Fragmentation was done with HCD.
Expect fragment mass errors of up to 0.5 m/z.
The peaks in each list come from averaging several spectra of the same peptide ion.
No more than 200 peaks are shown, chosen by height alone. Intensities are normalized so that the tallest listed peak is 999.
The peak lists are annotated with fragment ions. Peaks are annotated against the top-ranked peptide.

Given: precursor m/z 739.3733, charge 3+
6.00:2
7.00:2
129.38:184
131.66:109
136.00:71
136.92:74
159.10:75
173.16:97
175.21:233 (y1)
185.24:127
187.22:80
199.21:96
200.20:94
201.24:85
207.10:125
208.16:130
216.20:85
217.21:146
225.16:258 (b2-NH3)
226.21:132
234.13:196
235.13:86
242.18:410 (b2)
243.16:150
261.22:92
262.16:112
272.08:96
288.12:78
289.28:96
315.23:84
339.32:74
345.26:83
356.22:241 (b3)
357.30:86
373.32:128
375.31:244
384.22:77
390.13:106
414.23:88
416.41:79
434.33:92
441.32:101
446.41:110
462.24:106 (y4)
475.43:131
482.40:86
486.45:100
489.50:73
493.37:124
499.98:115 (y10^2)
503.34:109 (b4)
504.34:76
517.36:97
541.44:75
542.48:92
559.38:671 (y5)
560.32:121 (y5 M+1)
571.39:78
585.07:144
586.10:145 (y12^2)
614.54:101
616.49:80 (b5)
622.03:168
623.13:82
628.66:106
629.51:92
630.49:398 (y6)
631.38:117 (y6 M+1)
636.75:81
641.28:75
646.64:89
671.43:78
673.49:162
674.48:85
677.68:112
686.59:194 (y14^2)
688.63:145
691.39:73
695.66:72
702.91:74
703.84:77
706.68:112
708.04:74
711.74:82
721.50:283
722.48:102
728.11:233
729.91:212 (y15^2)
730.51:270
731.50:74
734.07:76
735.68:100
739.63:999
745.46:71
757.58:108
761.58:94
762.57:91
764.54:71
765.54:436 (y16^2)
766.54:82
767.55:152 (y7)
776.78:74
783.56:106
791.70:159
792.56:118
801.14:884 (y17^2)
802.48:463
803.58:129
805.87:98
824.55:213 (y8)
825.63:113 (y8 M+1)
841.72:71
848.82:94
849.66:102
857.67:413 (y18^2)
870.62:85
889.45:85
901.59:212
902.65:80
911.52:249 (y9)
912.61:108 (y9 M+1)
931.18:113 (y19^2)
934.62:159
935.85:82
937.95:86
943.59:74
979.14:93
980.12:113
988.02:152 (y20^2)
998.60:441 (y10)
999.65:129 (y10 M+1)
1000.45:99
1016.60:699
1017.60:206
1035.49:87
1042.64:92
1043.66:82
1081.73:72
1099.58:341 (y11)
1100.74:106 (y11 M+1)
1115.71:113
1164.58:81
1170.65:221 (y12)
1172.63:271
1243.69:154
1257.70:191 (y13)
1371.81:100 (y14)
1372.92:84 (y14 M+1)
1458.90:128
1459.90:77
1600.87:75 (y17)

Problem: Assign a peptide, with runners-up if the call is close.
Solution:
1. LQNFLAASNSATSSGHAPTSVR: confident, 99%

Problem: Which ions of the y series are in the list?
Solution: y1, y4, y5, y6, y7, y8, y9, y10, y11, y12, y13, y14, y15, y16, y17, y18, y19 and y20.